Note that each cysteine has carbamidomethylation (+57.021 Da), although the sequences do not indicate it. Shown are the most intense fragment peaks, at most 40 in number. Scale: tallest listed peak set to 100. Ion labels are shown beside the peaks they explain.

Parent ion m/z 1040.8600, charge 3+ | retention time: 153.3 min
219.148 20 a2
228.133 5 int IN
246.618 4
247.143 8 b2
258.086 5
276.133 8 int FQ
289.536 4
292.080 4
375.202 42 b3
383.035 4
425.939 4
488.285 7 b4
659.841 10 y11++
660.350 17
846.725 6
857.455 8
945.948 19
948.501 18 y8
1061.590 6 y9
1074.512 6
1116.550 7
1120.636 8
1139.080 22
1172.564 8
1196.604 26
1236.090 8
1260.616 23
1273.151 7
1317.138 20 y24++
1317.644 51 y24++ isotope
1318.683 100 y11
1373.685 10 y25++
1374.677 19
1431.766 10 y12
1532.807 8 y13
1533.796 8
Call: VFQINGADTGNDDLKTLPCISLEIYAPR
Match confidence: 90%
Molecular formula: C137H218N36O45S; Error: -0.5 ppm; Intensity explained: 60%; Bonds covered: 8 of 27; Precursor neutral mass: 3119.558 Da; Residues whose order the peaks leave open: V1-F2, N5-K15, P18-C19, S21-R28

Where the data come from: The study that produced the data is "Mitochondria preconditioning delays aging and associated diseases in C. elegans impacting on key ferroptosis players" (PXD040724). The specimen is from Caenorhabditis elegans. The sample: material: whole worms; extract: tryptic digest of worm lysate. The enzyme used for digestion was trypsin. Data were collected on Q Exactive.